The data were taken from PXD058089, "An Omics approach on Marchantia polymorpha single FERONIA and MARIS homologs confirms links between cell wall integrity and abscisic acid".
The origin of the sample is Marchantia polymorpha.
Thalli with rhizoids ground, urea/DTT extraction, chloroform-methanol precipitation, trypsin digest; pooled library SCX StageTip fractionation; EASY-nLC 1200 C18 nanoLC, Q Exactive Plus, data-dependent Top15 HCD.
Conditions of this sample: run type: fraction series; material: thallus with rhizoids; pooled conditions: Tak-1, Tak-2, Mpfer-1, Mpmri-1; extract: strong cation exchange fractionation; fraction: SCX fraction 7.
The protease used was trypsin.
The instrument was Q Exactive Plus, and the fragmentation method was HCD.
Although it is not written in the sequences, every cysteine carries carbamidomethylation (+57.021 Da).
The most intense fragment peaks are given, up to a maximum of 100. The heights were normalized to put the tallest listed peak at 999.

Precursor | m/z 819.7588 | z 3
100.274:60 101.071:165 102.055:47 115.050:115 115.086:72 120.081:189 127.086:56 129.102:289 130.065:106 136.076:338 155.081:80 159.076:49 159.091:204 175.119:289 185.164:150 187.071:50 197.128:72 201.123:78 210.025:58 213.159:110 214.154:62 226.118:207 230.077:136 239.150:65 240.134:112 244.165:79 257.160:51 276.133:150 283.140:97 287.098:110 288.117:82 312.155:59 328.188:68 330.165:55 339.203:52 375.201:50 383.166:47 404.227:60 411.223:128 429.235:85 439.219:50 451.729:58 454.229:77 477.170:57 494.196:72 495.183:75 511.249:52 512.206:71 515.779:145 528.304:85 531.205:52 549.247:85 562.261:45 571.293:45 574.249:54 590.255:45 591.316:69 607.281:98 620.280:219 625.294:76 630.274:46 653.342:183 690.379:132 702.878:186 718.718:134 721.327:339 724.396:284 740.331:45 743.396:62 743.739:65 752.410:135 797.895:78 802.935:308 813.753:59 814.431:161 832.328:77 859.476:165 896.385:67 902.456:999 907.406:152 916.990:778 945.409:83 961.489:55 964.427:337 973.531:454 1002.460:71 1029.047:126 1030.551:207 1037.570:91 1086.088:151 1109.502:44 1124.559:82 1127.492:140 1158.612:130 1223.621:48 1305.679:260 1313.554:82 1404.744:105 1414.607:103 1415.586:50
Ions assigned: 175.12 is y1 +R, 690.38 is y6, 902.46 is y8 +PD, 451.73 is y8++, 1030.55 is y9 +K, 515.78 is y9++, 1158.61 is y10 +Q, 1305.68 is y11 +F, 653.34 is y11++, 1404.74 is y12 +V, 702.88 is y12++, 752.41 is y13++ +V, 802.94 is y14++ +T, 859.48 is y15++ +I, 916.99 is y16++ +D, 973.53 is y17++ +L, 1037.57 is y18++ +Q, 1086.09 is y19++ +P, 115.05 is b2 +GG, 230.08 is b3 +D, 287.10 is b4 +G, 512.21 is b6 +PQ, 625.29 is b7 +L, 571.29 is y10-NH3++, 1029.05 is y18-NH3++, 494.20 is b6-H2O, 495.18 is b6-NH3, 607.28 is b7-H2O, 813.75 is precursor-H2O+++, 127.09 is internal-GP-CO, 155.08 is internal-GP, 201.12 is internal-TV, 226.12 is internal-PQ, 257.16 is internal-QK, 276.13 is internal-FQ, 283.14 is internal-GPQ, 312.16 is internal-PDV, 330.17 is internal-DIT, 339.20 is internal-PQL, 375.20 is internal-VFQ, 404.23 is internal-FQK, 429.24 is internal-DITV, 454.23 is internal-PQLD, 101.07 is imm(Q), 120.08 is imm(F)
Sequence: GGDGPQLDITVVFQKPDVTTVDR [99%]
Modified residues: none
Chemical formula: C107H173N29O37
Error: -0.1 ppm
Explained intensity: 56%
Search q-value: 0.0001
Source protein: Uncharacterized protein (AXG93_4343s1510, A0A176VVR0)
Protein positions: 496-518
Taxon: Marchantia polymorpha
Observed mass: 2456.255 Da
Residues whose order the peaks leave open: P16-D17, V18-D22